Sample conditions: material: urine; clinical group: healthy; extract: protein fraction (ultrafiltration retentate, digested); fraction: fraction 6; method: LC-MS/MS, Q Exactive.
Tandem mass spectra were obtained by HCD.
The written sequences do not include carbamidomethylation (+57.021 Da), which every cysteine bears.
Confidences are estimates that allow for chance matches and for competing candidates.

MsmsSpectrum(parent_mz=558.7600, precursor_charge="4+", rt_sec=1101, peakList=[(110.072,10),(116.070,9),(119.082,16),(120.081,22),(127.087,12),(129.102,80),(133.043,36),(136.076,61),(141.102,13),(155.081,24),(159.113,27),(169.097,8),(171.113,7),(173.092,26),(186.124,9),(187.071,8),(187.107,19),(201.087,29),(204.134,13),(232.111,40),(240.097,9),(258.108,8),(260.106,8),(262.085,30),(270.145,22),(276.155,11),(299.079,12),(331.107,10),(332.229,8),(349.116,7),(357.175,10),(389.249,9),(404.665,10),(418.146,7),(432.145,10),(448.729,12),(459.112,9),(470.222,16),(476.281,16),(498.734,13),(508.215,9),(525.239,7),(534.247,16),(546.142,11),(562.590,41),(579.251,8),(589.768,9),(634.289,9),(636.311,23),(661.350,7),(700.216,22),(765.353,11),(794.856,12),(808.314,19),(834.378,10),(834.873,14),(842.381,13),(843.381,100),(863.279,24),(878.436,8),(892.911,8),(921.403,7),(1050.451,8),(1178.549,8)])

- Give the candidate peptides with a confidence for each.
  VSTCVPGESHANDLECSGKGK
Confidence in the match: 90%
Runners-up: nothing close

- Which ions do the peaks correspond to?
  843.38 y16++, 129.10 y1-H2O, 562.59 y16+++, 133.04 immonium C(cam), 159.11 a2, 636.31 y6, 270.15 b3-H2O, 187.11 b2, 476.28 y5, 834.87 y16-H2O++ 13C, 204.13 y2, 794.86 y15++, 765.35 y7, 331.11 int(STC-H2O), 110.07 immonium H, 834.38 y16-H2O++, 389.25 y4, 186.12 y2-H2O, 508.22 int(PGESH), 892.91 y17++, 169.10 b2-H2O, 878.44 y8, 1178.55 y11, 579.25 int(PGESHA), 332.23 y3, 349.12 int(STC)

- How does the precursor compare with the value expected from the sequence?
  That is an error of +7.3 ppm, since the calculated m/z is 558.7559.

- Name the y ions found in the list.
  y2, y3, y4, y5, y6, y7, y8, y11, y15, y16 and y17.

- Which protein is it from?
  Delta and Notch-like epidermal growth factor-related receptor (DNER, Q8NFT8), residues 304 to 324.